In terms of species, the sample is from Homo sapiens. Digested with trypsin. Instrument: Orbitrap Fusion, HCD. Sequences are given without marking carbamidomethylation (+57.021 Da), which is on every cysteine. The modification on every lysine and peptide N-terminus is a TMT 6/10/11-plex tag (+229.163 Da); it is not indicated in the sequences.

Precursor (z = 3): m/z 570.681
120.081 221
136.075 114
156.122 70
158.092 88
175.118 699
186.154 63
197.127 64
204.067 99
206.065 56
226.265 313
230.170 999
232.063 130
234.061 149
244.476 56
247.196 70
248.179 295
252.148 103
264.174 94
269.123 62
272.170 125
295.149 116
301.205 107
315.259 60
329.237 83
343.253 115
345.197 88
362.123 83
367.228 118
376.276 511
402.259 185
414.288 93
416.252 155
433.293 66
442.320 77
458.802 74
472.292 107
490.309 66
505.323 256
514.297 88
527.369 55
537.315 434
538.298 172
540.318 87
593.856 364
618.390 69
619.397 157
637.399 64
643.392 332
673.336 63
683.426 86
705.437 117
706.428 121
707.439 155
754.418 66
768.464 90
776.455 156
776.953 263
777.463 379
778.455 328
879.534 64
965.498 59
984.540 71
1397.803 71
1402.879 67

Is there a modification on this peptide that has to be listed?
No, none.

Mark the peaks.
  175.118 y(1) +R
  879.534 y(7)
  683.426 y(9)²⁺ +KE
  345.197 b(1) +D
  416.252 b(3)²⁺ +KE
  537.315 b(5)²⁺ +IE
  593.856 b(6)²⁺ +L
  643.392 b(7)²⁺ +V
  768.464 b(9)²⁺ +IH
  158.092 y(1)-NH3
  295.149 y(2)-NH3
  230.170 tag ion

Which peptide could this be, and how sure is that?
DKEIELVIHR - 0.98

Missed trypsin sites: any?
Yes; the enzyme missed 1, after K2.

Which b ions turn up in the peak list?
b1, b3, b5, b6, b7 and b9.

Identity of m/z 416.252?
mz=416.252; ion=b(3)²⁺; description=the first 3 residues (DKE), charge 2+